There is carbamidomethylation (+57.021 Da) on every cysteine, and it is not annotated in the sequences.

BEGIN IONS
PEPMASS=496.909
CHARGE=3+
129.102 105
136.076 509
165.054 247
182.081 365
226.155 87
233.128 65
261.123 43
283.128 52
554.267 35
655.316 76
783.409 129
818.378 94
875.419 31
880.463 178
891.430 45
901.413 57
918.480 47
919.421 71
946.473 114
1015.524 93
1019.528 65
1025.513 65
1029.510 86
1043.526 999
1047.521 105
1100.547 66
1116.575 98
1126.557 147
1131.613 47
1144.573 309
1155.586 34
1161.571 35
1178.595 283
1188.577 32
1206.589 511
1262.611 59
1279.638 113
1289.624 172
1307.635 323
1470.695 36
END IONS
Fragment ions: 1043.526 b10, 1206.589 b11, 136.076 imm(Y), 182.081 y1, 1307.635 b12, 1178.595 a11, 1289.624 b12-H2O, 783.409 b7-NH3, 1279.638 a12, 1015.524 a10, 226.155 internal-PK, 233.128 a2, 1025.513 b10-H2O, 283.128 y2, 261.123 b2, 1188.577 b11-H2O
Candidate peptides: {"YPKTGPRAGDYTY": "very likely, 90%"}
Modified residues: none; Formula: C68H97N17O21; Theoretical neutral mass: 1487.7045 Da; Matched intensity: 64%; Bonds covered: 4 of 12; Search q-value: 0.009; Protein match: Zinc finger CCCH domain-containing protein 7B (ZC3H7B, Q9UGR2); Residues the ladder does not order: Y1-P2, K3-D10

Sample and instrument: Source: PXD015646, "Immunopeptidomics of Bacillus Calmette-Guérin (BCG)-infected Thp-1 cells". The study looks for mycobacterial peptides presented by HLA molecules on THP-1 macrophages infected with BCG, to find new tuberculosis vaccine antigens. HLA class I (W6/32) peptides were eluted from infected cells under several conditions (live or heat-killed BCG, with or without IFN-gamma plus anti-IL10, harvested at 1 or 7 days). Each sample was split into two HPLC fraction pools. Prep note: protease digestion skipped. Acquisition was done on Orbitrap Fusion Lumos.